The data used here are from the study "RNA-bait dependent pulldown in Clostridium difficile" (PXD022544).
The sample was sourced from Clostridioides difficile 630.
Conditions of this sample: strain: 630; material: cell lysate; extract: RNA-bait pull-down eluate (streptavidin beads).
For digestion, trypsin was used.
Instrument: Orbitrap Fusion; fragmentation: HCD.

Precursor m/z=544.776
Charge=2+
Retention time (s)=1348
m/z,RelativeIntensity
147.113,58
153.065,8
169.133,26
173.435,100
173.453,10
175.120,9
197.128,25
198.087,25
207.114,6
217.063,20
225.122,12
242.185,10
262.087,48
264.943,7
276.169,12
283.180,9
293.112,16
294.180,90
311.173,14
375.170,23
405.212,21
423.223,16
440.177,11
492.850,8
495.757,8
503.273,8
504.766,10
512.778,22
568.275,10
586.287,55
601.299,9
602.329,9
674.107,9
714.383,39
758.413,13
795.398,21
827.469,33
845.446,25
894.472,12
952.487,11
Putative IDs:
  M(+15.99)NLKYEFK, very high, 99%
Theoretical neutral mass: 1087.5372 Da
Intensity explained: 58%
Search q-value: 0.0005
Protein's organism: Clostridioides difficile
Neutral mass: 1087.537 Da
Residues whose order the peaks leave open: M1-N2
Fragment ions: y2 (294.180); y1 (147.113); y4 (586.287); b2 (262.087); y5 (714.383); y6 (827.469); b2-CH4SO (198.087); b3 (375.170); prec-CH4SO++ (512.778); y3-H2O (405.212); internal YE (293.112); y3 (423.223); b3-CH4SO (311.173); y2-H2O (276.169); internal LK (242.185); y4-H2O (568.275); b5-CH4SO (602.329); b4 (503.273)